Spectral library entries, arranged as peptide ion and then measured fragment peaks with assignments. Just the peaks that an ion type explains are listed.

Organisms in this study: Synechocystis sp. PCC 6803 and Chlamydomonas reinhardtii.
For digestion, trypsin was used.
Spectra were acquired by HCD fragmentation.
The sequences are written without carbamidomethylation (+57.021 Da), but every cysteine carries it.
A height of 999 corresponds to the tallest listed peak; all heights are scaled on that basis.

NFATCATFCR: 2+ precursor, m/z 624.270
MZ=120.081|INT=253 (imm. F)
MZ=234.123|INT=999 (a2+)
MZ=262.119|INT=327 (b2+)
MZ=316.128|INT=102 (b3-NH3+)
MZ=318.123|INT=134 (y2-NH3+)
MZ=333.154|INT=182 (b3+)
MZ=583.262|INT=241 (y4+)
MZ=654.300|INT=336 (y5+)
MZ=814.332|INT=580 (y6+)
MZ=915.379|INT=784 (y7+)
MZ=968.401|INT=173 (y8-H2O+)
MZ=986.414|INT=984 (y8+)
Reliability: 99%